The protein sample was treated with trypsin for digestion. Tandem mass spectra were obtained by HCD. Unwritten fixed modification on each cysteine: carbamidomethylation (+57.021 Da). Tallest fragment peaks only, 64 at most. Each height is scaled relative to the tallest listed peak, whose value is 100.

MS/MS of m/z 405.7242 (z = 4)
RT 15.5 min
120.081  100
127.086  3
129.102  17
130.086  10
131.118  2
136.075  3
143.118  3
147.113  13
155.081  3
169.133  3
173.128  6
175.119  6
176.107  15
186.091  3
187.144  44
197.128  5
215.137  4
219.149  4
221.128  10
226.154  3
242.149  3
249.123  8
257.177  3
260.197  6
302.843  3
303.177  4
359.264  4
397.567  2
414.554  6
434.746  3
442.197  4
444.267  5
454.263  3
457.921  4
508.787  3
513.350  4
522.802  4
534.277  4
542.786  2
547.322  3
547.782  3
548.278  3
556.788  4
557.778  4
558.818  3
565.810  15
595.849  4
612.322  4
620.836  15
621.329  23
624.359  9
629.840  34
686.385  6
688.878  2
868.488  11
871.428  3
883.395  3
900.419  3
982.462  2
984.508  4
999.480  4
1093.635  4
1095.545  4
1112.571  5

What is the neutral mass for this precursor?
1618.868 Da = 4 × (m/z − 1.00728).

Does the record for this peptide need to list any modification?
No reportable modification.

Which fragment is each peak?
147.113 y1
260.197 y2
359.264 y3
444.267 y7++
508.787 y8++
565.810 y9++
629.840 y10++
686.385 y11++
457.921 y11+++
249.123 b2
129.102 y1-H2O
130.086 y1-NH3
620.836 y10-H2O++
621.329 y10-NH3++
221.128 a2
187.144 internal TI-CO
197.128 internal TI-H2O
215.137 internal TI
242.149 internal IQ
120.081 F immonium

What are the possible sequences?
FTIQNEKREDVLK, 99%

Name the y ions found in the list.
y1, y2, y3, y7, y8, y9, y10 and y11.

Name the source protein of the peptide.
Phospholipid scramblase 1 (PLSCR1, O15162), residues 217 to 229.